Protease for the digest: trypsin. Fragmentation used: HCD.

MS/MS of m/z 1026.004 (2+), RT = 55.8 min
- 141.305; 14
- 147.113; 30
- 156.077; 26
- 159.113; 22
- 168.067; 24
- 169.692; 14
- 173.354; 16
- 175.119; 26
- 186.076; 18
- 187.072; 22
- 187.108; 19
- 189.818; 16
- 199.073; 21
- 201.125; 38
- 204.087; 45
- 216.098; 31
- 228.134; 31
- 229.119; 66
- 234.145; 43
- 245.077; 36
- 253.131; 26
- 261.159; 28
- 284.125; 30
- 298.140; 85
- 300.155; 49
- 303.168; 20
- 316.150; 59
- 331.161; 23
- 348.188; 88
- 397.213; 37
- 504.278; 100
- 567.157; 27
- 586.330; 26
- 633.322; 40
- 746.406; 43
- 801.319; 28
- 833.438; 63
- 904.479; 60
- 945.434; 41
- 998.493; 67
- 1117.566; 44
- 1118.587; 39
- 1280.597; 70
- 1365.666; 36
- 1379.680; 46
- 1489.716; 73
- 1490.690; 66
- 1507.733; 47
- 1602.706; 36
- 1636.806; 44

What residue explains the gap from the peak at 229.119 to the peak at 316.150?
Between the peaks lies a gap of 87.031, matching serine (S), for which the residue mass is 87.032.

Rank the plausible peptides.
- IDSVFDEQNVASLEGVNSK	0.99

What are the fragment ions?
y5 (504.278), y3 (348.188), b3-H2O (298.140), y14 (1489.716), b2 (229.119), y8 (833.438), y9 (904.479), b3 (316.150), int. LEG (300.155), y2 (234.145), y7 (746.406), y6 (633.322), a2 (201.125), b4-H2O (397.213), int. DE (245.077), y1 (147.113), y3-NH3 (331.161), int. SV-CO (159.113), int. EG (187.072), int. SV (187.108)